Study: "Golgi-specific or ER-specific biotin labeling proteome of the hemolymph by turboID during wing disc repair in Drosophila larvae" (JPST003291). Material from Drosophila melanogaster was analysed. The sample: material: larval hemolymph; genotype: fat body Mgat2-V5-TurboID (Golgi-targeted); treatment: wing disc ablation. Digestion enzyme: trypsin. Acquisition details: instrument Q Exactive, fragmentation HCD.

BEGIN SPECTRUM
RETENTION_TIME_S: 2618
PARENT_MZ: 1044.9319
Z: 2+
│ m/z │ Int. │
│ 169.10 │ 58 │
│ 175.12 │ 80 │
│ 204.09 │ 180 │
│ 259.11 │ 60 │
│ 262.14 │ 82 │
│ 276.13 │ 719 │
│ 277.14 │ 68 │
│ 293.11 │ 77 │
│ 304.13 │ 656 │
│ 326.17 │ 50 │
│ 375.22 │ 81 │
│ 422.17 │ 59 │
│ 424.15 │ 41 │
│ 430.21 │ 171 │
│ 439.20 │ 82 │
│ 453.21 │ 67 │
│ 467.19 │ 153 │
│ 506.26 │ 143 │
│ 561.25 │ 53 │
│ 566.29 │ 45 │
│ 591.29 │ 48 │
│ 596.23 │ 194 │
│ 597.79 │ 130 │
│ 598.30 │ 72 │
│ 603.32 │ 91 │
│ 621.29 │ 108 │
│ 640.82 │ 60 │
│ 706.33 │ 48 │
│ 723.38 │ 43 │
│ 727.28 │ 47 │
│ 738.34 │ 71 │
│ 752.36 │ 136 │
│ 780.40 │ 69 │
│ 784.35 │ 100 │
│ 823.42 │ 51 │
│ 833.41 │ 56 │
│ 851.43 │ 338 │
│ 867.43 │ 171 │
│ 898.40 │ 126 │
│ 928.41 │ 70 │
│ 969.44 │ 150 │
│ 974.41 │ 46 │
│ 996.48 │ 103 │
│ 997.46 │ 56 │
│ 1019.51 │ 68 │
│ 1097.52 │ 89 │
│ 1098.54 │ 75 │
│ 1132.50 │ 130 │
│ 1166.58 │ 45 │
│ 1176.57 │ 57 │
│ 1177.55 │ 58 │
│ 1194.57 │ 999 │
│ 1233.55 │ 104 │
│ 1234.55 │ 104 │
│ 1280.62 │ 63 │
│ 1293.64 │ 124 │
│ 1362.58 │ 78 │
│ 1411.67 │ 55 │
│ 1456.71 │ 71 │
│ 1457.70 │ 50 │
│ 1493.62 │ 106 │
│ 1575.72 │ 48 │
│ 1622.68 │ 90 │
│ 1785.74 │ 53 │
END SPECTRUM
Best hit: (+26.02)-NYYEMETYANYDMLDK - 90%
Mods: an acetaldehyde adduct on the N-terminus; Calculated monoisotopic mass: 2087.8492 Da; Bond coverage: 13 of 15; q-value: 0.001; Taxon: Drosophila melanogaster; Order not shown by the fragments: N1-Y2, D15-K16
Ion assignments: {"y2": 262.14, "y3": 375.22, "y4": 506.26, "y5": 621.29, "y6": 784.35, "y7": 898.40, "y8": 969.44, "y9": 1132.50, "y10": 1233.55, "y11": 1362.58, "y12": 1493.62, "y13": 1622.68, "y14": 1785.74, "b2": 304.13, "b3": 467.19, "b4": 596.23, "b5": 727.28, "a2": 276.13, "a3": 439.20, "int(YE)": 293.11, "int(YEM)": 424.15, "y10+i": 1234.55}